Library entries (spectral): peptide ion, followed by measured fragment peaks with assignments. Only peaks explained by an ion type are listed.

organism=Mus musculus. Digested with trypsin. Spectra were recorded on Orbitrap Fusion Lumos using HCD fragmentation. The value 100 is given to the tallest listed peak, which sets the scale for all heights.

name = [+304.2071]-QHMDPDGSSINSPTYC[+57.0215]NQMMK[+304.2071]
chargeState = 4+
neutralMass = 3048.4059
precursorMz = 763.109
mz:136.0757 ab:33 <imm(Y)>
mz:171.1127 ab:5 <int(PT-CO)>
mz:181.0970 ab:16 <int(PT-H2O)>
mz:199.1076 ab:7 <int(PT)>
mz:202.0821 ab:6 <int(NS)>
mz:243.1087 ab:7 <int(NQ)>
mz:275.0807 ab:9 <int(C[+57.0215]N)>
mz:285.6694 ab:12 <b2++>
mz:305.2142 ab:11 <tag ion>
mz:324.1011 ab:7 <int(YC[+57.0215])>
mz:403.1394 ab:10 <int(C[+57.0215]NQ)>
mz:408.7031 ab:49 <b4++>
mz:433.2729 ab:22 <b1+>
mz:451.3198 ab:93 <y1+>
mz:514.7428 ab:13 <b6++>
mz:543.2535 ab:11 <b7++>
mz:570.3315 ab:23 <b2+>
mz:577.7642 ab:21 <b8-H2O++>
mz:582.3598 ab:100 <y2+>
mz:586.7695 ab:17 <b8++>
mz:621.2798 ab:59 <b9-H2O++>
mz:630.2854 ab:27 <b9++>
mz:677.8220 ab:33 <b10-H2O++>
mz:686.8272 ab:11 <b10++>
mz:701.3715 ab:15 <b3+>
mz:713.4000 ab:59 <y3+>
mz:734.8430 ab:7 <b11-H2O++>
mz:743.8483 ab:41 <b11++>
mz:773.3678 ab:4 <y10-H2O++>
mz:778.3588 ab:23 <b12-H2O++>
mz:787.3644 ab:34 <b12++>
mz:816.3979 ab:65 <b4+>
mz:824.4324 ab:8 <y4-NH3+>
mz:841.4581 ab:10 <y4+>
mz:877.4088 ab:12 <b14-H2O++>
mz:877.9086 ab:15 <b14-NH3++>
mz:886.4149 ab:7 <b14++>
mz:955.5004 ab:11 <y5+>
mz:1028.4771 ab:12 <b6+>
mz:1115.5303 ab:5 <y6+>
mz:1241.5496 ab:5 <b9-H2O+>
mz:1372.6434 ab:6 <b10+>
mz:1486.6841 ab:5 <b11+>
$$$$
Confidence in the match: 99%

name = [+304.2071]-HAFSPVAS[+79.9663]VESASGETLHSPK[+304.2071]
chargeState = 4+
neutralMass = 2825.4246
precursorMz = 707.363
mz:110.0713 ab:14 <imm(H)>
mz:120.0808 ab:8 <imm(F)>
mz:169.1334 ab:21 <int(PV-CO)>
mz:185.0919 ab:6 <int(SP)>
mz:197.1283 ab:11 <int(PV)>
mz:221.6402 ab:16 <b1++>
mz:225.0980 ab:7 <int(HS)>
mz:257.1587 ab:17 <b2++>
mz:268.1654 ab:6 <int(PVA)>
mz:305.2142 ab:8 <tag ion>
mz:330.6929 ab:11 <b3++>
mz:365.2037 ab:86 <b4-H2O++>
mz:374.2090 ab:37 <b4++>
mz:377.7303 ab:7 <y4-H2O++>
mz:386.7354 ab:11 <y4++>
mz:413.7301 ab:18 <b5-H2O++>
mz:414.2786 ab:7 <a1+>
mz:422.7354 ab:18 <b5++>
mz:442.2732 ab:37 <b1+>
mz:451.3199 ab:32 <y1+>
mz:472.2696 ab:21 <b6++>
mz:507.7882 ab:8 <b7++>
mz:513.3102 ab:37 <b2+>
mz:542.2986 ab:39 <b8-H3PO4++>
mz:548.3724 ab:100 <y2+>
mz:586.8329 ab:5 <y8++>
mz:591.8326 ab:7 <b9-H3PO4++>
mz:630.3488 ab:14 <y9++>
mz:632.3835 ab:7 <a3+>
mz:635.4044 ab:52 <y3+>
mz:656.3539 ab:6 <b10-H3PO4++>
mz:660.3782 ab:33 <b3+>
mz:665.8674 ab:10 <y10++>
mz:700.3771 ab:9 <y11-H2O++>
mz:709.3833 ab:20 <y11++>
mz:719.4159 ab:8 <a4+>
mz:729.3997 ab:33 <b4-H2O+>
mz:747.4102 ab:54 <b4+>
mz:754.4523 ab:5 <y4-H2O+>
mz:764.8993 ab:13 <y12-H2O++>
mz:772.4628 ab:26 <y4+>
mz:773.9048 ab:24 <y12++>
mz:857.9488 ab:12 <y14-H3PO4++>
mz:885.5464 ab:6 <y5+>
mz:893.4677 ab:28 <y15-H3PO4++>
mz:943.5270 ab:12 <b6+>
mz:986.5918 ab:6 <y6+>
mz:991.5277 ab:6 <y17-H3PO4++>
mz:1259.6981 ab:6 <y9+>
$$$$
Confidence in the match: 99%

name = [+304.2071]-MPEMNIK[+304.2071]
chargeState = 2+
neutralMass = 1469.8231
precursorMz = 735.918
mz:305.2140 ab:63 <tag ion>
mz:358.1427 ab:7 <int(PEM)>
mz:408.2595 ab:45 <a1+>
mz:436.2544 ab:100 <b1+>
mz:451.3195 ab:88 <y1+>
mz:472.1855 ab:16 <int(PEMN)>
mz:564.4031 ab:17 <y2+>
mz:585.2688 ab:10 <int(PEMNI)>
mz:662.3495 ab:18 <b3+>
mz:678.4456 ab:21 <y3+>
mz:793.3901 ab:11 <b4+>
mz:809.4852 ab:19 <y4+>
mz:907.4313 ab:22 <b5+>
mz:921.4977 ab:16 <y5-NH3+>
mz:1018.5576 ab:5 <y6-NH3+>
mz:1020.5151 ab:13 <b6+>
mz:1035.5800 ab:91 <y6+>
$$$$
Confidence in the match: 98%

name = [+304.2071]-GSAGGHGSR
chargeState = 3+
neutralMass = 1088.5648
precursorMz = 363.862
mz:110.0712 ab:100 <imm(H)>
mz:112.0868 ab:18 <imm(R-NH3)>
mz:158.0922 ab:13 <y1-NH3+>
mz:167.0928 ab:9 <int(GH-CO)>
mz:175.1187 ab:64 <y1+>
mz:195.0876 ab:21 <int(GH)>
mz:228.6190 ab:48 <y4++>
mz:285.6402 ab:19 <y6++>
mz:319.1719 ab:100 <y3+>
mz:362.2352 ab:29 <b1+>
mz:421.2727 ab:27 <a2+>
mz:431.2570 ab:33 <b2-H2O+>
mz:449.2676 ab:56 <b2+>
mz:456.2308 ab:14 <y4+>
mz:513.2523 ab:14 <y5+>
mz:520.3028 ab:14 <b3+>
mz:570.2740 ab:36 <y6+>
mz:577.3286 ab:20 <b4+>
mz:606.3496 ab:13 <a5+>
mz:634.3477 ab:25 <b5+>
mz:641.3119 ab:15 <y7+>
mz:728.3372 ab:19 <y8+>
$$$$
Confidence in the match: 99%